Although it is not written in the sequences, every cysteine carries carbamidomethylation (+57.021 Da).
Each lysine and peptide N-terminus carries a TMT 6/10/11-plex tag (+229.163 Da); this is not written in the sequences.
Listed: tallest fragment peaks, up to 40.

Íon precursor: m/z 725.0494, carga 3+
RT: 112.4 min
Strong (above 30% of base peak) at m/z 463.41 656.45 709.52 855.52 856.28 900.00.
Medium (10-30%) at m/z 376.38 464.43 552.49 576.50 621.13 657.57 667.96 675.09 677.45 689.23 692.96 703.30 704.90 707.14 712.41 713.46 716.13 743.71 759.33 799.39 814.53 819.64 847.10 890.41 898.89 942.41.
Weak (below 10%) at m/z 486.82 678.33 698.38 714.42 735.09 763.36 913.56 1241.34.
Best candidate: TEPVPDQ(+0.98)DELDQLSK
Reliability: fairly confident
Alternatives: TEPVPDQDELDQLSK with an M+1 precursor [doubtful]
A deamidated peptide is hard to tell from a heavier isotope of the unmodified one.
PTMs: deamidation on Q7; Chemical formula: C88[13C]8H155N19[15N]2O35; Calculated mass: 2172.1204 Da; Mass error: +2.8 ppm; Intensity explained: 43%; Bond coverage: 5 of 14; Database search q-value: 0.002; Precursor neutral mass: 2172.126 Da; Residues the ladder does not order: T1-V4, P5-L10, D11-Q12
Peak labels (first sequence): 376.38 y1; 463.41 y2; 464.43 y2 isotope; 576.50 y3; 656.45 b4; 657.57 b4 isotope; 759.33 y11++; 799.39 b12++; 819.64 y5; 847.10 b13-H2O++; 856.28 b13++

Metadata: The sample was taken from Homo sapiens. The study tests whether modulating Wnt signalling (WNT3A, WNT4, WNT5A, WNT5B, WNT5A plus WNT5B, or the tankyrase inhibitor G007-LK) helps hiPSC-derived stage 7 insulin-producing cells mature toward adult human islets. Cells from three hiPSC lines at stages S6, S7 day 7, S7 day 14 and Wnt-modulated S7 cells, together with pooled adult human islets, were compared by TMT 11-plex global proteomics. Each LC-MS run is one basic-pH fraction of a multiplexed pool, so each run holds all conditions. The sample: run type: fraction series; material: hiPSC-derived pancreatic endocrine cells and adult pancreatic islets (mixed in TMT pool); extract: basic pH reversed-phase peptide fraction. Digested with trypsin. For these measurements the instrument was Orbitrap Fusion and fragmentation was done by CID. Low-resolution MS/MS; allow 0.5 m/z on fragment masses.